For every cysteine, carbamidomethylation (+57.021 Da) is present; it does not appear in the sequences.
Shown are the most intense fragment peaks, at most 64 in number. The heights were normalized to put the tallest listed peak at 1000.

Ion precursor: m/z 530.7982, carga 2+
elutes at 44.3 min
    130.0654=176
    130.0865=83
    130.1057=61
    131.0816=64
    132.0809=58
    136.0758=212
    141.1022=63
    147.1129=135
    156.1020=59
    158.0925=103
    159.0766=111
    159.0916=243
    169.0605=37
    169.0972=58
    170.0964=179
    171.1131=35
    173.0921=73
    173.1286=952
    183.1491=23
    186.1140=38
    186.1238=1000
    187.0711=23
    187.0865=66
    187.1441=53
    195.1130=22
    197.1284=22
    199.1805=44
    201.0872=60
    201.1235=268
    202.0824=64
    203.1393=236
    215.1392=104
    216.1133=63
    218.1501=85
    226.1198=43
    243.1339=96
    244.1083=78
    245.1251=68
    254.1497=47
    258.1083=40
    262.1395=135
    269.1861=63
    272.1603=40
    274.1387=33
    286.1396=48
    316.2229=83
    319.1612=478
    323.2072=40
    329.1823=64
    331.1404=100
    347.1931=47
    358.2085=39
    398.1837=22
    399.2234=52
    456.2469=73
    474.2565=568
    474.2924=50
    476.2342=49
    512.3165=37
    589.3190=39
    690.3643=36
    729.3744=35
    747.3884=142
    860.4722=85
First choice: SLLGTLEEAK
ID confidence: confident, 99%
Precursor mass error: +0.6 ppm
Intensity explained: 28%
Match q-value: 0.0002
Protein: Clusterin (CLU, Q29482)
Residues: 68-77
Neutral mass: 1059.582 Da
Peak annotations:
    130.0654=176 unassigned
    130.0865=83 y1-NH3
    130.1057=61 unassigned
    131.0816=64 unassigned
    132.0809=58 unassigned
    136.0758=212 unassigned
    141.1022=63 unassigned
    147.1129=135 y1
    156.1020=59 unassigned
    158.0925=103 unassigned
    159.0766=111 unassigned
    159.0916=243 unassigned
    169.0605=37 unassigned
    169.0972=58 unassigned
    170.0964=179 unassigned
    171.1131=35 unassigned
    173.0921=73 unassigned
    173.1286=952 a2
    183.1491=23 unassigned
    186.1140=38 unassigned
    186.1238=1000 unassigned
    187.0711=23 unassigned
    187.0865=66 unassigned
    187.1441=53 unassigned
    195.1130=22 unassigned
    197.1284=22 unassigned
    199.1805=44 unassigned
    201.0872=60 unassigned
    201.1235=268 b2
    202.0824=64 unassigned
    203.1393=236 unassigned
    215.1392=104 unassigned
    216.1133=63 unassigned
    218.1501=85 y2
    226.1198=43 unassigned
    243.1339=96 unassigned
    244.1083=78 unassigned
    245.1251=68 unassigned
    254.1497=47 internal LGT-H2O
    258.1083=40 unassigned
    262.1395=135 unassigned
    269.1861=63 unassigned
    272.1603=40 internal LGT
    274.1387=33 unassigned
    286.1396=48 unassigned
    316.2229=83 unassigned
    319.1612=478 unassigned
    323.2072=40 unassigned
    329.1823=64 y3-H2O
    331.1404=100 unassigned
    347.1931=47 y3
    358.2085=39 unassigned
    398.1837=22 unassigned
    399.2234=52 unassigned
    456.2469=73 unassigned
    474.2565=568 unassigned
    474.2924=50 unassigned
    476.2342=49 y4
    512.3165=37 unassigned
    589.3190=39 y5
    690.3643=36 y6
    729.3744=35 y7-H2O
    747.3884=142 y7
    860.4722=85 y8

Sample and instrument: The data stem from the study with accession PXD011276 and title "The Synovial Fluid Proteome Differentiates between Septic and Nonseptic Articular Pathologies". The sample originates from Equus caballus. Experimental condition: material: synovial fluid; health: healthy; collection: post mortem, abattoir; extract: ProteoMiner low-abundance protein enrichment, on-bead tryptic digest. The proteins were cleaved with trypsin. Spectra were acquired on Q Exactive.